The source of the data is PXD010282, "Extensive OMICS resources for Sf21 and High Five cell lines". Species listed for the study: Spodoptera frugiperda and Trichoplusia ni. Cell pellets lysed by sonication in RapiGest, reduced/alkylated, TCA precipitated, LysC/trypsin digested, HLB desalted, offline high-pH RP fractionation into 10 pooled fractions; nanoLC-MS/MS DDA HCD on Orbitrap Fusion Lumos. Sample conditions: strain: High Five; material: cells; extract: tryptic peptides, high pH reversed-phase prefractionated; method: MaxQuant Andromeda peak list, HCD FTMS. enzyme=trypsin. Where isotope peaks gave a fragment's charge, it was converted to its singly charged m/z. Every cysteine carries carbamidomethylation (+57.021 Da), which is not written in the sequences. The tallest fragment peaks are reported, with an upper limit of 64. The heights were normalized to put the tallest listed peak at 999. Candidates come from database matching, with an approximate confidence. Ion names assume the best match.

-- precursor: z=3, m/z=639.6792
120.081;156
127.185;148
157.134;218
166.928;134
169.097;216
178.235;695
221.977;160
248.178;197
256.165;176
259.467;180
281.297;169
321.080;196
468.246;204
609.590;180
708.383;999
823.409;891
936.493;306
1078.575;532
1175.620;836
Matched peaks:
120.081  Imm-F
157.134  a(2)
169.097  int. PA
256.165  b(3)
468.246  int. PAALD
708.383  y(5)
823.409  y(6)
936.493  y(7)
1078.575  y(9)
1175.620  y(10)
Leading candidate: ALAATAGSVPAALDWIFSR
Assignment confidence: probable
Error: +0.1 ppm; Share of listed intensity explained: 69%; Backbone bonds with an ion: 6 of 18; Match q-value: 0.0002; Protein: Ubiquitin carboxyl-terminal hydrolase (LOC113501723, A0A7E5WEZ2); Species: Trichoplusia ni; Stretches of unproven order: A1-A3, A4-V9, W15-R19